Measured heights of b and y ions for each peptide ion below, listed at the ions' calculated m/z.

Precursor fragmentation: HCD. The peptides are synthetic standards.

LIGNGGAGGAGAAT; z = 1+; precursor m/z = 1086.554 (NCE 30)
• 191.103;19 <y2+>
• 227.175;26 <b2+>
• 398.240;18 <b4+>
• 447.220;33 <y6+>
• 455.261;30 <b5+>
• 504.241;77 <y7+>
• 512.283;22 <b6+>
• 575.278;51 <y8+>
• 583.320;35 <b7+>
• 632.300;44 <y9+>
• 640.341;15 <b8+>
• 689.321;58 <y10+>
• 697.363;27 <b9+>
• 768.400;60 <b10+>
• 803.364;16 <y11+>
• 825.421;25 <b11+>
• 860.386;100 <y12+>
• 896.458;65 <b12+>
• 967.496;44 <b13+>
• 973.470;18 <y13+>

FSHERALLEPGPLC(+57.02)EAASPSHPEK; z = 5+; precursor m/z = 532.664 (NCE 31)
• 147.113;10 <y1+>
• 187.108;3 <y3++>
• 235.108;2 <b2+>
• 347.680;19 <y6++>
• 364.677;2 <b6++>
• 372.167;2 <b3+>
• 373.208;24 <y3+>
• 391.196;17 <y7++>
• 404.849;7 <y11+++>
• 421.219;6 <b7++>
• 426.714;5 <y8++>
• 445.567;5 <b12+++>
• 462.233;10 <y9++>
• 477.761;9 <b8++>
• 510.267;7 <y4+>
• 526.754;6 <y10++>
• 542.283;56 <b9++>
• 590.809;7 <b10++>
• 597.299;7 <y5+>
• 606.769;15 <y11++>
• 619.320;100 <b11++>
• 667.846;12 <b12++>
• 668.335;11 <y19+++>
• 694.352;38 <y6+>
• 724.388;8 <b13++>
• 763.383;5 <y21+++>
• 781.384;16 <y7+>
• 838.401;13 <b23+++>
• 841.432;6 <b7+>
• 852.421;11 <y8+>
• 923.458;9 <y9+>
• 954.516;11 <b8+>
• 1083.558;18 <b9+>
• 1237.632;5 <b11+>

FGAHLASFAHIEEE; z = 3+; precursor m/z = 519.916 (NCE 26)
• 148.060;78 <y1+>
• 205.097;4 <b2+>
• 263.642;5 <b5++>
• 276.134;1 <b3+>
• 277.103;5 <y2+>
• 299.161;7 <b6++>
• 342.677;4 <b7++>
• 406.146;1 <y3+>
• 413.193;20 <b4+>
• 416.211;1 <b8++>
• 451.730;1 <b9++>
• 520.259;87 <b10++>
• 526.277;15 <b5+>
• 576.801;28 <b11++>
• 597.314;10 <b6+>
• 641.322;95 <b12++>
• 656.289;1 <y5+>
• 677.325;1 <y12++>
• 684.346;8 <b7+>
• 705.836;100 <y13++>
• 705.844;100 <b13++>
• 727.326;5 <y6+>
• 831.415;2 <b8+>
• 874.394;2 <y7+>
• 902.452;15 <b9+>
• 961.426;3 <y8+>
• 1032.463;2 <y9+>
• 1039.511;4 <b10+>
• 1145.547;1 <y10+>
• 1152.595;1 <b11+>

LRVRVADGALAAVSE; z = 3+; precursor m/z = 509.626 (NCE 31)
• 148.060;22 <y1+>
• 235.092;41 <y2+>
• 270.192;1 <b2+>
• 334.161;1 <y3+>
• 348.237;1 <b6++>
• 405.751;11 <b7++>
• 469.780;2 <b9++>
• 526.322;8 <b10++>
• 561.841;35 <b11++>
• 597.359;100 <b12++>
• 646.893;47 <b13++>
• 690.410;11 <b14++>
• 810.494;1 <b7+>
• 1193.711;1 <b12+>

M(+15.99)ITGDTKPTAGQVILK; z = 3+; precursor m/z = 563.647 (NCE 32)
• 147.113;27 <y1+>
• 187.144;2 <y3++>
• 260.197;31 <y2+>
• 261.127;37 <b2+>
• 362.174;14 <b3+>
• 373.281;12 <y3+>
• 463.787;42 <y9++>
• 472.349;6 <y4+>
• 527.835;8 <y10++>
• 534.223;5 <b5+>
• 578.358;10 <y11++>
• 600.408;2 <y5+>
• 609.295;3 <b12++>
• 635.271;3 <b6+>
• 635.872;3 <y12++>
• 657.429;18 <y6+>
• 664.383;13 <y13++>
• 714.906;51 <y14++>
• 728.466;20 <y7+>
• 771.448;5 <y15++>
• 829.514;17 <y8+>
• 926.567;100 <y9+>
• 1054.662;3 <y10+>

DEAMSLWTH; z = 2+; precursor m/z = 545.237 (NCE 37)
• 156.077;100 <y1+>
• 245.077;70 <b2+>
• 257.124;37 <y2+>
• 316.114;20 <b3+>
• 443.204;14 <y3+>
• 556.288;5 <y4+>
• 643.320;15 <y5+>
• 774.360;6 <y6+>
• 845.397;5 <y7+>

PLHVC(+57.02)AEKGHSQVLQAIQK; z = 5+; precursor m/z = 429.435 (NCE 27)
• 147.113;16 <y1+>
• 194.631;2 <y3++>
• 211.144;6 <b2+>
• 230.150;2 <y4++>
• 275.171;25 <y2+>
• 294.179;2 <y5++>
• 304.155;4 <b5++>
• 348.203;10 <b3+>
• 377.191;2 <b10+++>
• 388.255;29 <y3+>
• 404.195;5 <b7++>
• 406.201;7 <b11+++>
• 447.271;5 <b4+>
• 448.887;100 <b12+++>
• 459.293;58 <y4+>
• 481.910;65 <b13+++>
• 519.605;11 <b14+++>
• 562.291;3 <b15+++>
• 565.282;7 <b10++>
• 587.351;28 <y5+>
• 607.302;3 <b5+>
• 608.798;14 <b11++>
• 672.828;33 <b12++>
• 722.362;29 <b13++>
• 778.904;9 <b14++>
• 842.933;4 <b15++>